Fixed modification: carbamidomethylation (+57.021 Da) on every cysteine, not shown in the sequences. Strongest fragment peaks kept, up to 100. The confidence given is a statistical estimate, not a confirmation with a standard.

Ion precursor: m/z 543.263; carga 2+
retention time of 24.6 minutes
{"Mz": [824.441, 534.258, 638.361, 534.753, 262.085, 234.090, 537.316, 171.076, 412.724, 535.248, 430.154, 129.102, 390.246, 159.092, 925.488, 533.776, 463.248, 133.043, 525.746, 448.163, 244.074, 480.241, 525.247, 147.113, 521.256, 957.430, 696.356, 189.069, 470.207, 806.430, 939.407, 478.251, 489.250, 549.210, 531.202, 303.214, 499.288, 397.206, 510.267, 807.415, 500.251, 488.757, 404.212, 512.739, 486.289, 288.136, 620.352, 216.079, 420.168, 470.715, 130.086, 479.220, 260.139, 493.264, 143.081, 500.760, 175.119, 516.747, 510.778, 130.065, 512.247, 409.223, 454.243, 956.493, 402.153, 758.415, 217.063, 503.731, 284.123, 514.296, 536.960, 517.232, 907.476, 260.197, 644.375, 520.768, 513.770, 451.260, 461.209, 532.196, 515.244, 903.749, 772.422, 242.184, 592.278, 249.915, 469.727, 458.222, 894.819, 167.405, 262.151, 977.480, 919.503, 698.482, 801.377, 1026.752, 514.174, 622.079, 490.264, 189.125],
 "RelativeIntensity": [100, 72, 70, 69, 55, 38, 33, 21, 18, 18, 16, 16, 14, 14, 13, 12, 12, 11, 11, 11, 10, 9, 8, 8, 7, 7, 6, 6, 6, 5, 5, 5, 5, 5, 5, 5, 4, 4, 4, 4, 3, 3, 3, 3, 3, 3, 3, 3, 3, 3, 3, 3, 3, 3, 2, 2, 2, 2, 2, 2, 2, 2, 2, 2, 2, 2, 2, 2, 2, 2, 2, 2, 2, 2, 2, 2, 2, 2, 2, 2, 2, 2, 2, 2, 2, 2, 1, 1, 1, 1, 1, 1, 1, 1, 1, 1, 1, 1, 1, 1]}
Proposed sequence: CTWTFSRK (high)
Mods: only the fixed ones; Calculated mass: 1084.5124 Da; Backbone bonds with an ion: 7 of 7; Precursor neutral mass: 1084.511 Da; Residues whose order the peaks leave open: none
Peak identities:
129.102  y1-H2O
130.086  y1-NH3
133.043  a1
147.113  y1
159.092  immonium W
234.090  a2
244.074  b2-H2O
260.139  int(TW-CO)
262.085  b2
288.136  int(TW)
303.214  y2
390.246  y3
404.212  y6-NH3^2
412.724  y6^2
420.168  a3
430.154  b3-H2O
448.163  b3
454.243  y7-H2O^2
461.209  b7-H2O^2
463.248  y7^2
470.207  b7^2
531.202  b4-H2O
534.258  prec-H2O^2
534.753  prec-NH3^2
537.316  y4
549.210  b4
620.352  y5-H2O
638.361  y5
806.430  y6-H2O
807.415  y6-NH3
824.441  y6
907.476  y7-H2O
925.488  y7
939.407  b7

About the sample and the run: Recorded for this sample: run type: standard. Fragmented by HCD. These are synthetic peptides, not a digest.